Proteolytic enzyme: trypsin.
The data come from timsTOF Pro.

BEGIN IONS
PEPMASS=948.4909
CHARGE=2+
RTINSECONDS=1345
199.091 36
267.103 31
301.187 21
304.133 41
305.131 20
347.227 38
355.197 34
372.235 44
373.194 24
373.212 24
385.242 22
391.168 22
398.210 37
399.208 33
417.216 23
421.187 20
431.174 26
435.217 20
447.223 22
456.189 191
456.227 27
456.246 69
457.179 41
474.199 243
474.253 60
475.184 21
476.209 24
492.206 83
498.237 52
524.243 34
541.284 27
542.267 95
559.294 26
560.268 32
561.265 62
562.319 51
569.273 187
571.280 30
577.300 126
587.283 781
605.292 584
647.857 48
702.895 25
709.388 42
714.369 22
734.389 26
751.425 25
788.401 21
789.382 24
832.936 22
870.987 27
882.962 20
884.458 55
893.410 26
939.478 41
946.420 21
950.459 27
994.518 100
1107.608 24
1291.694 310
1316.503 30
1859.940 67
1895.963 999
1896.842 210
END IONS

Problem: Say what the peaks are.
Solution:
347.227 → y3 +SIK
562.319 → y6 +GGT
709.388 → y7 +F
994.518 → y10 +GID
1107.608 → y11 +I
1291.694 → y13 +PS
702.895 → y14^2 +I
882.962 → y18^2
304.133 → b3 +MTA
391.168 → b4 +S
492.206 → b5 +T
605.292 → b6 +I
789.382 → b8 +PS
474.199 → b5-H2O
587.283 → b6-H2O
884.458 → b9-H2O
577.300 → a6
939.478 → precursor-H2O^2
355.197 → int. PSIG

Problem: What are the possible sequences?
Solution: MTASTIPSIGIDFGGTSIK (almost certain, 99%)

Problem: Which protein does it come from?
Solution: ROK family protein (Amuc_0097, B2ULP8), residues 1 to 19.

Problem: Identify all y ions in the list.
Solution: y3, y6, y7, y10, y11, y13, y14 and y18.